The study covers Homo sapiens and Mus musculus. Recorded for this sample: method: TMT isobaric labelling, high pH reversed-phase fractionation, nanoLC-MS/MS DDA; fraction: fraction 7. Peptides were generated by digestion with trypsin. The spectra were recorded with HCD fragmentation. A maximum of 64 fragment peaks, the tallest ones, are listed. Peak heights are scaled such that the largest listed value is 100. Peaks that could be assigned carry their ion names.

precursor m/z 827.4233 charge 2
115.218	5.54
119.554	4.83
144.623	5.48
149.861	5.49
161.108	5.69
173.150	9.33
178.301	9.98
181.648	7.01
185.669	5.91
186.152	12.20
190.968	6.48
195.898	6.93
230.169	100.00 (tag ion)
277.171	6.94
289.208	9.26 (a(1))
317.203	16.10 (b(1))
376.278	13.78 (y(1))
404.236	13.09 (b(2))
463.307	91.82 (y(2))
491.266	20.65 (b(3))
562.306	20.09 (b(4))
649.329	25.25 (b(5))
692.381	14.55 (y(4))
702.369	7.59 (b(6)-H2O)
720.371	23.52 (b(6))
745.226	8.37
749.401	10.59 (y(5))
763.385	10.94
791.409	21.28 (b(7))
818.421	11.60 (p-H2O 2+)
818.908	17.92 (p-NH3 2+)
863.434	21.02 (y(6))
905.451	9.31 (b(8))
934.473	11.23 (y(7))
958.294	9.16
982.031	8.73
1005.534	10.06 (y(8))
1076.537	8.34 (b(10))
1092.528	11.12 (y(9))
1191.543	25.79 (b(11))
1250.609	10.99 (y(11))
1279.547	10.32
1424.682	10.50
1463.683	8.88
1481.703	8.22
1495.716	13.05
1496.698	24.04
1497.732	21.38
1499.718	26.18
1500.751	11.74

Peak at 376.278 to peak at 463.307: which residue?
Gap: 87.029 | Match: serine (S) | Residue mass: 87.032

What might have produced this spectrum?
- [+229.1629]-SSSASAANGNDSK[+229.1629] (prob. 99%)